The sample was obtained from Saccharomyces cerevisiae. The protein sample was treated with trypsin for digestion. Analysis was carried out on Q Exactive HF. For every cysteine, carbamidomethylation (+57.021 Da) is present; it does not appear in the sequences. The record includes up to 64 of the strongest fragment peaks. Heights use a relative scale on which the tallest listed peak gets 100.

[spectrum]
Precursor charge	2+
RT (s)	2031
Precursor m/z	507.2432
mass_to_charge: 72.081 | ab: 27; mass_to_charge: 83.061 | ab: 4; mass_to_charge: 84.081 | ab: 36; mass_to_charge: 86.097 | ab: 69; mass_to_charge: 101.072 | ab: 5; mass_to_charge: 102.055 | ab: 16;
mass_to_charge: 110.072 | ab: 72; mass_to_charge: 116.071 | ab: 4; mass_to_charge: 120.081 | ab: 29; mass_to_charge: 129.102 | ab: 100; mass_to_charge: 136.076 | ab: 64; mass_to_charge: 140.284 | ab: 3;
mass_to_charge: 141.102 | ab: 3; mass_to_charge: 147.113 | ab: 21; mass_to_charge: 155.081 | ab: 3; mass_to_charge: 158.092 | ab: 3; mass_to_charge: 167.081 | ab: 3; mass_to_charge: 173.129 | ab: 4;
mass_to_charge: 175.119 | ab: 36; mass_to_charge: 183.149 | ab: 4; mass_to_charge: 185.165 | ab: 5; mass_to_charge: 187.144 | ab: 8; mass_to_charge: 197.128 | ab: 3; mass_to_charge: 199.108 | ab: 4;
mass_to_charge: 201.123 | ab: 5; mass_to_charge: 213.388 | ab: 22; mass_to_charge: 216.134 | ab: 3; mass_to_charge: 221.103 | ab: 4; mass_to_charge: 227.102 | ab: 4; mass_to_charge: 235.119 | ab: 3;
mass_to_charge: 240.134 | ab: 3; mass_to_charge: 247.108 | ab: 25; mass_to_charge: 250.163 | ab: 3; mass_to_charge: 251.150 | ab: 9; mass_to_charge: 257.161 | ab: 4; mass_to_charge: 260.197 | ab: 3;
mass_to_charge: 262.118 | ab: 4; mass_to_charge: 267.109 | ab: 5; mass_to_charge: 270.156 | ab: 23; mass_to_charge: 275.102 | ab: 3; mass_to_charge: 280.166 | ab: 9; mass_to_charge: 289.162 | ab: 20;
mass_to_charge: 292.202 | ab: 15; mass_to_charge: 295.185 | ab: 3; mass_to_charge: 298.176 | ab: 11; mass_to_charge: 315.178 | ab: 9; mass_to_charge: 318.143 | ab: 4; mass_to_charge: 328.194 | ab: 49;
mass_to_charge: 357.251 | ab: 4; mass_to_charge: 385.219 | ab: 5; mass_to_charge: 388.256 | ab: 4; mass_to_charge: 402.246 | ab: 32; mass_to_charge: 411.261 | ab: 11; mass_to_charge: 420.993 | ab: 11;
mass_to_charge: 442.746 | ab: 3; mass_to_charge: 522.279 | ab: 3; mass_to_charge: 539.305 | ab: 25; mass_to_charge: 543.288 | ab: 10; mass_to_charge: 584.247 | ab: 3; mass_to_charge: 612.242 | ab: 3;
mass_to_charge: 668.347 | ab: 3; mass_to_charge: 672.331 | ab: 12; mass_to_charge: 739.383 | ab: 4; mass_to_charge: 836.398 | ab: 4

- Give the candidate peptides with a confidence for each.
  [Gln->pyro-Glu]-QYAEHLNR
Assignment confidence: 99%

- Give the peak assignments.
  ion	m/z
immonium L/I	86.097
immonium Q	101.072
immonium E	102.055
immonium H	110.072
immonium Y	136.076
y1-NH3	158.092
y1	175.119
a2	247.108
int HL	251.150
int EH	267.109
y4(2+)	270.156
b2	275.102
y2	289.162
a3	318.143
y3-NH3	385.219
y3	402.246
y4-NH3	522.279
y4	539.305
a5	584.247
b5	612.242
y5	668.347
y6	739.383

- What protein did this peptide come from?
  Protein transport protein BOS1 (BOS1, P25385), residues 50 to 57.